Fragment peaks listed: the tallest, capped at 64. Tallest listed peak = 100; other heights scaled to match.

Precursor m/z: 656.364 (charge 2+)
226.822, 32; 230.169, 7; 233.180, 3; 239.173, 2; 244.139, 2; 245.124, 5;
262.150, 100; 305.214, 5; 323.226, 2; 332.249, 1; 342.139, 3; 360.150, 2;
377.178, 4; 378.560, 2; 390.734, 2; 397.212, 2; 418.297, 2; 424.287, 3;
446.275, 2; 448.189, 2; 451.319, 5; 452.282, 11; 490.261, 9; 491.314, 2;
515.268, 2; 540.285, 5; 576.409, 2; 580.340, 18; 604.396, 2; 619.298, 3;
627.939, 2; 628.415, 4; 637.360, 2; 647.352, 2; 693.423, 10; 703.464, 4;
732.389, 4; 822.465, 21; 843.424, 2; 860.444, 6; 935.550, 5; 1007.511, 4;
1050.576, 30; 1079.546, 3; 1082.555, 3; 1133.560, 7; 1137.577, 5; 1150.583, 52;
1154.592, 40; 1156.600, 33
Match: (+304.21)-FQIEIDSR, probability 99%
Chemical formula: C52[13C]7H95N13[15N]2O18; Calculated mass: 1310.7155 Da; Share of listed intensity explained: 50%; Backbone bonds with an ion: 6 of 7; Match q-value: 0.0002; From protein: DOMON-like domain-containing protein (Bd2499, Q6MKA7); Protein positions: 123-130; Protein's organism: Bdellovibrio bacteriovorus; Order not shown by the fragments: S7-R8
Interpreted peaks:
226.822, 32 (?); 230.169, 7 (?); 233.180, 3 (?); 239.173, 2 (?); 244.139, 2 (y2-H2O); 245.124, 5 (y2-NH3);
262.150, 100 (y2); 305.214, 5 (whole tag); 323.226, 2 (?); 332.249, 1 (?); 342.139, 3 (?); 360.150, 2 (y3-NH3);
377.178, 4 (y3); 378.560, 2 (?); 390.734, 2 (?); 397.212, 2 (?); 418.297, 2 (?); 424.287, 3 (a1);
446.275, 2 (?); 448.189, 2 (?); 451.319, 5 (?); 452.282, 11 (b1); 490.261, 9 (y4); 491.314, 2 (?);
515.268, 2 (?); 540.285, 5 (?); 576.409, 2 (?); 580.340, 18 (b2); 604.396, 2 (?); 619.298, 3 (y5);
627.939, 2 (?); 628.415, 4 (?); 637.360, 2 (?); 647.352, 2 (parent-H2O^2); 693.423, 10 (b3); 703.464, 4 (?);
732.389, 4 (y6); 822.465, 21 (b4); 843.424, 2 (y7-NH3); 860.444, 6 (y7); 935.550, 5 (b5); 1007.511, 4 (?);
1050.576, 30 (b6); 1079.546, 3 (?); 1082.555, 3 (?); 1133.560, 7 (?); 1137.577, 5 (?); 1150.583, 52 (?);
1154.592, 40 (?); 1156.600, 33 (?)

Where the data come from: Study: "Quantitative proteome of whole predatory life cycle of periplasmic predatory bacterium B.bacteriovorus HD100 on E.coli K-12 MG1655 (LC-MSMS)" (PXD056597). Biological source: Bdellovibrio bacteriovorus HD100. Conditions of this sample: strain: HD100 and K-12 MG1655; material: cell pellet; genotype: wild type; medium: Ca/HEPES buffer. Enzyme used for proteolysis: trypsin. These spectra were measured on Orbitrap Fusion Lumos.